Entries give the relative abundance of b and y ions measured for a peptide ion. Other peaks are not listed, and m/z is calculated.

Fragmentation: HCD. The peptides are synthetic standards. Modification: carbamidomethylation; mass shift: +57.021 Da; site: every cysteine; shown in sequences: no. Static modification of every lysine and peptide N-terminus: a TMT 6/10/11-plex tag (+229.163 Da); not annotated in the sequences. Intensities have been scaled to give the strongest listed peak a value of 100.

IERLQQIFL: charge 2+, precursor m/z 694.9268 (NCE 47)
• [343.2543,100] (b1)
• [472.2969,86] (b2)
• [499.3032,56] (b6^2+)
• [435.2740,54] (b5^2+)
• [279.1703,40] (y2)
• [741.4821,32] (b4)
• [869.5406,28] (b5)
• [132.1019,14] (y1)
• [628.3979,14] (b3)
• [997.5992,14] (b6)
• [555.8453,8] (b7^2+)
• [917.5567,6] (y7)
• [1046.5994,6] (y8)

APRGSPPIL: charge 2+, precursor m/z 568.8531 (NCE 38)
• [446.7637,100] (b7^2+)
• [439.2915,50] (y4)
• [503.3058,47] (b8^2+)
• [398.2374,23] (b6^2+)
• [301.2073,20] (b1)
• [349.7110,20] (b5^2+)
• [836.4988,17] (y8)
• [342.2387,10] (y3)
• [554.3612,10] (b3)
• [698.4147,10] (b5)
• [132.1019,3] (y1)
• [306.1950,3] (b4^2+)

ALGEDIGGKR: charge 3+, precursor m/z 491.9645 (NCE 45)
• [175.1190,100] (y1)
• [715.3824,90] (b5)
• [380.2556,86] (y5^2+)
• [301.2073,75] (b1)
• [471.3128,41] (b3)
• [600.3555,41] (b4)
• [414.2914,34] (b2)
• [587.3431,15] (y9^2+)
• [646.4198,13] (y4)
• [1060.5948,12] (y8)
• [759.5038,11] (y5)
• [323.7135,10] (y4^2+)
• [437.7690,8] (y6^2+)
• [530.8011,7] (y8^2+)
• [828.4664,7] (b6)
• [874.5308,5] (y6)
• [885.4879,5] (b7)
• [1003.5734,4] (y7)
• [942.5094,3] (b8)
• [295.2028,2] (y3^2+)

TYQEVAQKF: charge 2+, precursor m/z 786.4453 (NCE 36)
• [751.3824,100] (b4)
• [722.4398,72] (y4)
• [850.4508,66] (b5)
• [331.2179,52] (b1)
• [921.4879,45] (b6)
• [523.3442,43] (y2)
• [622.3398,42] (b3)
• [703.9058,42] (b8^2+)
• [651.4027,40] (y3)
• [821.5082,40] (y5)
• [494.2812,36] (b2)
• [1049.5465,34] (b7)
• [950.5508,28] (y6)
• [1241.6727,27] (y8)
• [1078.6094,22] (y7)

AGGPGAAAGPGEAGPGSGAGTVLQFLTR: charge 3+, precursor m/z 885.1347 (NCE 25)
• [839.4573,100] (b9)
• [782.4358,86] (b8)
• [702.3857,79] (y14^2+)
• [730.8964,62] (y15^2+)
• [1193.6112,62] (b13)
• [1250.6327,58] (b14)
• [1162.6578,46] (y11)
• [1403.7642,41] (y14)
• [1034.5994,40] (y9)
• [711.3987,39] (b7)
• [1122.5741,38] (b12)
• [907.9734,37] (y19^2+)
• [936.4841,34] (y20^2+)
• [777.4617,32] (y6)
• [1460.7856,31] (y15)
• [766.4150,23] (y16^2+)
• [536.3191,20] (y4)
• [1105.6365,19] (y10)
• [640.3616,18] (b6)
• [1531.8228,18] (y16)
• [175.1190,17] (y1)
• [664.3777,17] (y5)
• [1249.6899,14] (y12)
• [977.5778,13] (y8)
• [389.2507,12] (y3)
• [276.1666,11] (y2)
• [993.5315,11] (b11)
• [972.0027,8] (y21^2+)
• [120.0811,5] (Imm-F)